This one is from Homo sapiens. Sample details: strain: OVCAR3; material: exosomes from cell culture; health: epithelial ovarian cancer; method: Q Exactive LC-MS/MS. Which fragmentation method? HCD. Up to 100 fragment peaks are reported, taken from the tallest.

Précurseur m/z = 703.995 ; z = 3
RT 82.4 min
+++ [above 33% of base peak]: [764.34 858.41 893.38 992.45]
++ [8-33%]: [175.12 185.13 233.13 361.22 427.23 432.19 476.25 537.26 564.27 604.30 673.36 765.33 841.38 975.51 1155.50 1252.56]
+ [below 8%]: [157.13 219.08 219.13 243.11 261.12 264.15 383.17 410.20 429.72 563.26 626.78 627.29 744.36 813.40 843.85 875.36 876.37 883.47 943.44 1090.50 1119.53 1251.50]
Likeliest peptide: LAAGNPGYNPYVEC[+57.0215]QDSVR, 0.99
Modifications: carbamidomethylation on C14 | Monoisotopic mass: 2108.9586 Da | Intensity explained: 84% | Backbone bonds with an ion: 13 of 18 | Source protein: Lipolysis-stimulated lipoprotein receptor (LSR, Q86X29) | Residues: 153-171 | Neutral mass: 2108.963 Da
Marked peaks: 893.38 y7; 992.45 y8; 858.41 b9; 764.34 y6; 432.19 int NPGY; 1252.56 y10; 361.22 y3; 476.25 y4; 233.13 int PY-CO; 604.30 y5; 841.38 b9-NH3; 185.13 b2; 1155.50 y9; 765.33 y12^2; 175.12 y1; 564.27 b7-NH3; 427.23 b5; 157.13 a2; 627.29 y10^2 isotope; 626.78 y10^2; 261.12 int PY; 744.36 b8; 875.36 y7-H2O; 410.20 b5-NH3; 243.11 int AGN